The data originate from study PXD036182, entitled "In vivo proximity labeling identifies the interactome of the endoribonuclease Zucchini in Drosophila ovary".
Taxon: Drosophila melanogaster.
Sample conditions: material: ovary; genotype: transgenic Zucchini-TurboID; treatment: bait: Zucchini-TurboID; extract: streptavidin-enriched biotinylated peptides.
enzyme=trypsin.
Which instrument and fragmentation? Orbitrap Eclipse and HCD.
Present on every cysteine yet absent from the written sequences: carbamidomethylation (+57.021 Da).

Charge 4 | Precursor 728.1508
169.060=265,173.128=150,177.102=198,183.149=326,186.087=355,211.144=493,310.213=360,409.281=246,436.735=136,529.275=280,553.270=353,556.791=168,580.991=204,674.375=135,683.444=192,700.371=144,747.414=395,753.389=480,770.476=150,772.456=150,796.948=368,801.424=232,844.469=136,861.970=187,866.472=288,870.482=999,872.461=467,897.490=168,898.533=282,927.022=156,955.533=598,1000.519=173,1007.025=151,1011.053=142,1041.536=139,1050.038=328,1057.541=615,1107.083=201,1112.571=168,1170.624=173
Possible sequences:
1) GFLRPETAQGIFVNFKRLLEFNQGK [90%]
Modifications: none
Backbone bonds with an ion: 8 of 24
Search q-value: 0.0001
Protein match: Glycine--tRNA ligase (GlyRS, Q9VUK8)
Residues: 326-350
Neutral mass: 2908.574 Da
Stretches of unproven order: G1-E6, N14-K25
Annotated peaks:
ion	m/z
a2	177.102
int(QG)	186.087
b8(2+)	436.735
b10(2+)	529.275
b6	700.371
y12(2+)	747.414
y13(2+)	796.948
b7	801.424
a8	844.469
y14-NH3(2+)	861.970
y14(2+)	870.482
b8	872.461
y15(2+)	927.022
y16(2+)	955.533
b9	1000.519
y17-NH3(2+)	1011.053
b10	1057.541
b11	1170.624